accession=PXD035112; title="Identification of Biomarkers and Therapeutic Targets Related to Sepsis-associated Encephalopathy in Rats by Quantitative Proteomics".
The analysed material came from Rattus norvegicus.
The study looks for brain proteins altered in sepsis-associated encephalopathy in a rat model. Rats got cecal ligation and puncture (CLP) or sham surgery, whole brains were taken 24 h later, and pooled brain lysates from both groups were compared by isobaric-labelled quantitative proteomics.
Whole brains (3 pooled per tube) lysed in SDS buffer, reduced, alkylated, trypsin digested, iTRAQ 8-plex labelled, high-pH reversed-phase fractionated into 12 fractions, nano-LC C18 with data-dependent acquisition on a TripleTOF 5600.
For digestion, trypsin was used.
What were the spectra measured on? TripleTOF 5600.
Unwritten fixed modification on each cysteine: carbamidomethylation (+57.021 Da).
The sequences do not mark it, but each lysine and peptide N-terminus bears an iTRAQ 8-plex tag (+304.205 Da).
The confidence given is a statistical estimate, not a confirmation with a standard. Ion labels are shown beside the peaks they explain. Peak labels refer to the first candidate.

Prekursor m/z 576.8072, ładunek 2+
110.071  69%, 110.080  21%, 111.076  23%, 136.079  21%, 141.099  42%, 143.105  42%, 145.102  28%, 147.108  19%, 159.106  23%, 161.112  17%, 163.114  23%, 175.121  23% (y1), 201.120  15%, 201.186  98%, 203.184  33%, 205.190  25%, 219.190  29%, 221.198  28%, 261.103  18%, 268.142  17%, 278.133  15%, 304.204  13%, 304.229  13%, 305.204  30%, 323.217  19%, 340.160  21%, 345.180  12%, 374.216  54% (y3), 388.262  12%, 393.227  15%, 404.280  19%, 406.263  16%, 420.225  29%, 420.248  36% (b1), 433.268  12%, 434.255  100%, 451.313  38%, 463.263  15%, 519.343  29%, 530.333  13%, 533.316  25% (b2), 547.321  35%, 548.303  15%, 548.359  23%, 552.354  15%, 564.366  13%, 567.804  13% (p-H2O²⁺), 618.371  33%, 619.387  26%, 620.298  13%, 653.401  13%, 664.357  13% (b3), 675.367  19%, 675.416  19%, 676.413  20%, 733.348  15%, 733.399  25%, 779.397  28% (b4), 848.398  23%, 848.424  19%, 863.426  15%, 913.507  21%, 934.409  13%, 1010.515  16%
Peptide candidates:
* DIMDAQR | 0.85
* other | 0.15
Molecular formula: C40[13C]7H81N14[15N]O16S
Precursor mass error: +7.5 ppm
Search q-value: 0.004
Neutral mass: 1151.600 Da